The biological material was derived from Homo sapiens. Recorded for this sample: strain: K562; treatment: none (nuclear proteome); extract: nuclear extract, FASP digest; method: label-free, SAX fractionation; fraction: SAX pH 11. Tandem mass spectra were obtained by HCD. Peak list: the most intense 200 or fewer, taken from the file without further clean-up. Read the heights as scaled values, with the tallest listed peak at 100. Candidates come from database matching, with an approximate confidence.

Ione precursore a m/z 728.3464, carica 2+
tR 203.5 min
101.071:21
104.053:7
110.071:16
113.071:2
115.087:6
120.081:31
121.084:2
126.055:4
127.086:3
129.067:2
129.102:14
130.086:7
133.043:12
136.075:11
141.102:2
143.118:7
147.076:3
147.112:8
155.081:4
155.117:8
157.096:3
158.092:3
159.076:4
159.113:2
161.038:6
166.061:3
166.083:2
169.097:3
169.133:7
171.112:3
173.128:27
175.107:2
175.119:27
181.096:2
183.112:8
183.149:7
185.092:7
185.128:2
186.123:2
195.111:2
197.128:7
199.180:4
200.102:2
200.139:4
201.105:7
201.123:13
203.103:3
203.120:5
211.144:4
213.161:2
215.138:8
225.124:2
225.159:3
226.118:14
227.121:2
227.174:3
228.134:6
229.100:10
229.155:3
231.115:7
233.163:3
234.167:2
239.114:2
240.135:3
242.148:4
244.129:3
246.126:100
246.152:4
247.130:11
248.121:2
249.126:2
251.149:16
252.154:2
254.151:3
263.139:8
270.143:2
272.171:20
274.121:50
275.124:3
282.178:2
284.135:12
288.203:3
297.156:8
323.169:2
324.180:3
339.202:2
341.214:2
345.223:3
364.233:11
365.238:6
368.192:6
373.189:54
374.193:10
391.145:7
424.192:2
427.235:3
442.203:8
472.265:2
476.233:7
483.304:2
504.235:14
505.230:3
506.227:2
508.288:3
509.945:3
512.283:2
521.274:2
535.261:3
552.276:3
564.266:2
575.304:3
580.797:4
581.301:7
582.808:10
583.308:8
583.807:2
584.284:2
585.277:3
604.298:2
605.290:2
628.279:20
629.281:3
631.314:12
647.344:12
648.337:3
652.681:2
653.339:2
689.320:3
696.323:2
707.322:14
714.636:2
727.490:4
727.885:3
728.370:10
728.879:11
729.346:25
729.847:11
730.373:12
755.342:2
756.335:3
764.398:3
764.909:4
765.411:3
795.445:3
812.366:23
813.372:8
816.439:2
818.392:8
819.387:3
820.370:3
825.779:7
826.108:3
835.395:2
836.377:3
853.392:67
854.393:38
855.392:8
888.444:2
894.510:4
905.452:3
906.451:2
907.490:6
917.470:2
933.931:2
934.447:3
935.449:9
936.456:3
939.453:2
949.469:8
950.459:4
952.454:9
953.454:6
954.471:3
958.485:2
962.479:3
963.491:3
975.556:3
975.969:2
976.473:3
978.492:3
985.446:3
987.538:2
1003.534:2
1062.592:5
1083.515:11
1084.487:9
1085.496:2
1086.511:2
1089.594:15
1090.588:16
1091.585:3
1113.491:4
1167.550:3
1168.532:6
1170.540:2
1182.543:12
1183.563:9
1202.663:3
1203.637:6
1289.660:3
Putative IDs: {"C[+57.0215]IVMVPQWGTHQ": "99%"}
PTMs: carbamidomethylation on C1
Formula: C64H98N18O17S2
Error: -1.1 ppm
Backbone bonds with an ion: 10 of 11
Measured neutral mass: 1454.678 Da
Identified fragments: 147.076 [y1+ +Q], 284.135 [y2+ +H], 442.203 [y4+ +GT], 628.279 [y5+ +W], 756.335 [y6+ +Q], 853.392 [y7+ +P], 952.454 [y8+ +V], 648.337 [y11++ +IVM], 274.121 [b2+ +C[+57.0215]I], 373.189 [b3+ +V], 504.235 [b4+ +M], 129.067 [y1-H2O+], 424.192 [y4-H2O+], 836.377 [y7-NH3+], 934.447 [y8-H2O+], 133.043 [a1+], 246.126 [a2+], 476.233 [a4+], 427.235 [int(VMVP)], 707.322 [int(PQWGTH)], 101.071 [imm(Q)], 104.053 [imm(M)], 110.071 [imm(H)], 247.130 [a2+ isotope], 275.124 [b2+ isotope], 374.193 [b3+ isotope], 629.281 [y5+ isotope], 854.393 [y7+ isotope], 855.392 [y7+ 2nd isotope], 953.454 [y8+ isotope]